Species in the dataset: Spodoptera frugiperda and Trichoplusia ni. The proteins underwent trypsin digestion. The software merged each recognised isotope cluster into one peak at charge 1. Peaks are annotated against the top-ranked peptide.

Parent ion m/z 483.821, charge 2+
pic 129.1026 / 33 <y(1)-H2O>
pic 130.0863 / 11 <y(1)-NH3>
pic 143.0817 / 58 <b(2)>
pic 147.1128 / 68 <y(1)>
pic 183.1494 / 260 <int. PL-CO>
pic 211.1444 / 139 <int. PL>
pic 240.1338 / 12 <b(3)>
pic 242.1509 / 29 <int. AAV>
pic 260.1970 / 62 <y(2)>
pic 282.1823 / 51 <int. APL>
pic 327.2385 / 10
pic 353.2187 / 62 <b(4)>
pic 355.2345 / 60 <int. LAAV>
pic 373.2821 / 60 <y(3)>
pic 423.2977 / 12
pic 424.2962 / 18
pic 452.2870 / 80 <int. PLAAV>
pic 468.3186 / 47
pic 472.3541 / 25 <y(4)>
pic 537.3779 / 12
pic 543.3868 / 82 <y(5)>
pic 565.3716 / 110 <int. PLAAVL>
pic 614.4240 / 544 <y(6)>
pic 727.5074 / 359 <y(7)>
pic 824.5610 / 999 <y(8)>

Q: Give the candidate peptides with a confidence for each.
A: AAPLAAVLLK
Posterior probability: 99%
Could also be: nothing close

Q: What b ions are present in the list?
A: b2, b3 and b4.